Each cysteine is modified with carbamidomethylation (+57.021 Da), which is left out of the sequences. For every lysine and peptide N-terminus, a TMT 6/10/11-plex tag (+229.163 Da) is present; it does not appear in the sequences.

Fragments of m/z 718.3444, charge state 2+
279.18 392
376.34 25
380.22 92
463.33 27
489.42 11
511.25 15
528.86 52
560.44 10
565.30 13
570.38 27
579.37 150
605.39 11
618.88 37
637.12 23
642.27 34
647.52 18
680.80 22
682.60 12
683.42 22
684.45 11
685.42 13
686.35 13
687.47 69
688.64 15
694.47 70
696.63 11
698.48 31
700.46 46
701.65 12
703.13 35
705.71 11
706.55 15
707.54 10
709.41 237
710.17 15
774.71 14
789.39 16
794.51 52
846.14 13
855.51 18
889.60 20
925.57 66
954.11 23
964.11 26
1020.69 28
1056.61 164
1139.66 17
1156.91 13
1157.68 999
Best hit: TAGTSFMMTPY - confident
PTMs: only the fixed ones
Precursor error: +1.1 ppm
Bond coverage: 4 of 10
Peptide ends: one end was not made by the enzyme
Order not shown by the fragments: T1-F6, P10-Y11
Fragment assignments:
ion	m/z
y2	279.18
y3	380.22
y4	511.25
y5	642.27
p-H2O++	709.41
b6	794.51
b7	925.57
b8	1056.61
b9	1157.68

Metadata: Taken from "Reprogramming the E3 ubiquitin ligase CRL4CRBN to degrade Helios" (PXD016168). Origin (species): Homo sapiens. The sample: run type: fraction series; strain: Jurkat; material: cells; health: T-cell acute lymphoblastic leukemia cell line; time: 4 hours; tmt channels: vehicle (DMSO) x3, ALV1 1 µM, ALV2 1 µM; fraction: 21. Cleaved with trypsin. The measurements used Orbitrap Fusion Lumos as the mass spectrometer and CID for fragmentation. Fragment masses are of low resolution, good to about 0.5 m/z.